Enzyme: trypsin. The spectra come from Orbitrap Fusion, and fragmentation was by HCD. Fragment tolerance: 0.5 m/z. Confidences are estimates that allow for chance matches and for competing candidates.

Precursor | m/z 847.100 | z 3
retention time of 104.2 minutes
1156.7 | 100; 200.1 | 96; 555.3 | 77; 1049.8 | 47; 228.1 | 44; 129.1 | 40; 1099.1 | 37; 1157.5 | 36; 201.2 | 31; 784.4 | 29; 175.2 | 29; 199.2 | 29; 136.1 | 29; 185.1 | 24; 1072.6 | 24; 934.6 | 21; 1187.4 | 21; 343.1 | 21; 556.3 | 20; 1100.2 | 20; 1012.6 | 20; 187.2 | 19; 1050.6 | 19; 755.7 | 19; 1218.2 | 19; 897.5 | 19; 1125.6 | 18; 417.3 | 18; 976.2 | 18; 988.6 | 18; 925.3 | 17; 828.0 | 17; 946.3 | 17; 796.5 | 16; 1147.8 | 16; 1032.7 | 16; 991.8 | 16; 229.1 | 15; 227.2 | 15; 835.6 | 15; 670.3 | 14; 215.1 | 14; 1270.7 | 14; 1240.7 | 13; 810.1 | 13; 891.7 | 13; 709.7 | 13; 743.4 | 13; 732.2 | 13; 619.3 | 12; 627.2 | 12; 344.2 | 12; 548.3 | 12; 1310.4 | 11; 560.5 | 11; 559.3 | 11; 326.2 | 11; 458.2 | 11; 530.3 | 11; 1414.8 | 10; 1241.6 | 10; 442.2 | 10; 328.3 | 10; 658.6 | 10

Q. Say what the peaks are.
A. 175.2 (y1) | 200.1 (a2) | 228.1 (b2) | 343.1 (b3) | 442.2 (b4) | 458.2 (y4) | 555.3 (y5) | 556.3 (y5 M+1) | 670.3 (y6) | 784.4 (y7) | 897.5 (y8) | 934.6 (y16++) | 1012.6 (y9) | 1032.7 (b18-H2O++) | 1049.8 (y18++) | 1099.1 (y19++) | 1125.6 (y10) | 1147.8 (y20-H2O++) | 1156.7 (y20++) | 1240.7 (y11) | 1241.6 (y11 M+1) | 1414.8 (b12)

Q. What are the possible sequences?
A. NIDVDDMNRLLDIDINDPLAVR
Certainty: confident

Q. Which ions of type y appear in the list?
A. y1, y4, y5, y6, y7, y8, y9, y10, y11, y16, y18, y19 and y20.